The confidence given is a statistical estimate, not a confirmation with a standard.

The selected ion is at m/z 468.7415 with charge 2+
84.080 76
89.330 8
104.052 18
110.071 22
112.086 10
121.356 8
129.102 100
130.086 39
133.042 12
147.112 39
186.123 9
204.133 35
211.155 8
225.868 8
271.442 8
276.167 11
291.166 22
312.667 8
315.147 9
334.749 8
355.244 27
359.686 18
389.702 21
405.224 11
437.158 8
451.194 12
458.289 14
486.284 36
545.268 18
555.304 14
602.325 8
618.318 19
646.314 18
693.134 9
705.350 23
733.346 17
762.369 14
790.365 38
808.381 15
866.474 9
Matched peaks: Imm-K-NH3 (84.080), Imm-M (104.052), Imm-R-NH3 (112.086), y1-H2O (129.102), y1-NH3 (130.086), Imm-C(cam) (133.042), y1 (147.112), y2-H2O (186.123), y2 (204.133), y3 (291.166), b5-NH3++ (315.147), b3 (355.244), y4 (451.194), a4 (458.289), b4 (486.284), a5 (618.318), b5 (646.314), a6 (705.350), b6 (733.346), a7 (762.369), b7 (790.365)
Possible identities: {"RVVMC[+57.0215]SGK": "99%"}
Elemental formula: C37H69N13O11S2 | Error: +0.4 ppm | Explained intensity: 73% | Stretches of unproven order: R1-V3

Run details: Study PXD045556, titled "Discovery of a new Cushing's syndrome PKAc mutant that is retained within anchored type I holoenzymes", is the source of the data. Organisms in this study: Escherichia coli and Homo sapiens. Conditions of this sample: material: purified recombinant PKA catalytic subunit; genotype: PKAc W196G; method: nano-LC C18, Orbitrap Fusion, HCD DDA.